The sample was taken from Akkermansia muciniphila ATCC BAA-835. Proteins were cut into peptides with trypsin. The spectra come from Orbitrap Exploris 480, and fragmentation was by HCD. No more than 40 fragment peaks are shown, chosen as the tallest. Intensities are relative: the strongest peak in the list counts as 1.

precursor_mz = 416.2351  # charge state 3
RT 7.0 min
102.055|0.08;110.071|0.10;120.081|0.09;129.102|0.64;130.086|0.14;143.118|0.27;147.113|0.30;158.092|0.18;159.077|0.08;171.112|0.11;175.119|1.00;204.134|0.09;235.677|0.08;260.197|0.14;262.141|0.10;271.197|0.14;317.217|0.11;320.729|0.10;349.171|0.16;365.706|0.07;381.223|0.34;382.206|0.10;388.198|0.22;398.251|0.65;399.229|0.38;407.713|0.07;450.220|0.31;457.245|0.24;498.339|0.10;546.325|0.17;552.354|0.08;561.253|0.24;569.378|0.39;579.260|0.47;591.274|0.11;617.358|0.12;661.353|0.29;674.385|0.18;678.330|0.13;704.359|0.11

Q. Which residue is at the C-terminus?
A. Lysine, written K.

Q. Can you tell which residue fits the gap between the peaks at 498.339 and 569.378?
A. Taking the difference yields 71.039, in agreement with alanine (A), residue mass 71.037.

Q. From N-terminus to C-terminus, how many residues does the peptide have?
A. Length: 12 residues.

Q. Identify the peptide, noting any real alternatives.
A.
1. KKVAAAVETSDK - fairly confident, 90%

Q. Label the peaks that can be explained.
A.
mz,ion
147.113,y(1) +K
262.141,y(2) +D
349.171,y(3) +S
450.220,y(4) +T
579.260,y(5) +E
678.330,y(6) +V
129.102,b(2)++ +KK
498.339,b(5) +VAA
569.378,b(6) +A
130.086,y(1)-NH3
561.253,y(5)-H2O
552.354,b(6)-NH3
102.055,immonium E

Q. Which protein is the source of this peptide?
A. Small ribosomal subunit protein bS20 (rpsT, B2UM23), residues 33 to 44.

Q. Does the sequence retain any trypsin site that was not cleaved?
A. 2; cleavage was missed after K1 and K2.

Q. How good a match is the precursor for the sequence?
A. We calculate m/z 416.2382, so the error is -7.5 ppm.